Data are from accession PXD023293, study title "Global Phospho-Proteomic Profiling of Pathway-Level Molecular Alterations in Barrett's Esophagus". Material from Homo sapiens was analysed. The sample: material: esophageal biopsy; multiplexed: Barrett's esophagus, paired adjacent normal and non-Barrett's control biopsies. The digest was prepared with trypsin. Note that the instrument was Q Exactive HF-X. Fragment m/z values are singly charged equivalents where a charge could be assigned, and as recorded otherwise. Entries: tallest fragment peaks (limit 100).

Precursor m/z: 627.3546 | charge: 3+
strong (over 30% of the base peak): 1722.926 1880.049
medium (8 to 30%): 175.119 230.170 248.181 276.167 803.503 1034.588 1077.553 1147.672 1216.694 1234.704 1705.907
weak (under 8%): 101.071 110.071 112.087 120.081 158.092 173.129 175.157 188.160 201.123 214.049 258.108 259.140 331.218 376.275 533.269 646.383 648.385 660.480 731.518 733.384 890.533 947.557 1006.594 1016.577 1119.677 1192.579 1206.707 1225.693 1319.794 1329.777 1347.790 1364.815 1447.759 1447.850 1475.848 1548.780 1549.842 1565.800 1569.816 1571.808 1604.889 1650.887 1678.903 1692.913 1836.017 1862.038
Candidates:
  [+229.1629]-TK[+229.1629]DSGSISLQETR - 0.99
Modifications: a TMT 6/10/11-plex tag on the N-terminus and a TMT 6/10/11-plex tag on K2 | Formula: C73[13C]8H140N20[15N]2O28 | Calculated mass: 1879.0417 Da | Precursor error: +0.2 ppm | Matched intensity: 66% | Bond coverage: 12 of 12 | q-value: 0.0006 | Neutral mass: 1879.042 Da | Order not fixed by the main ion series: none
Ions assigned: 175.12 = y1; 276.17 = y2; 533.27 = y4; 733.38 = y6; 1077.55 = y10; 1192.58 = y11; 1549.84 = y12; 331.22 = b1; 803.50 = b3; 890.53 = b4; 947.56 = b5; 1034.59 = b6; 1147.67 = b7; 1234.70 = b8; 1347.79 = b9; 1475.85 = b10; 1604.89 = b11; 158.09 = y1-NH3; 259.14 = y2-NH3; 1016.58 = b6-H2O; 1216.69 = b8-H2O; 1329.78 = b9-H2O; 660.48 = a2; 1006.59 = a6; 1119.68 = a7; 1206.71 = a8; 1319.79 = a9; 1447.85 = a10; 1880.05 = p; 101.07 = imm Q; 112.09 = imm R-NH3; 230.17 = intact tag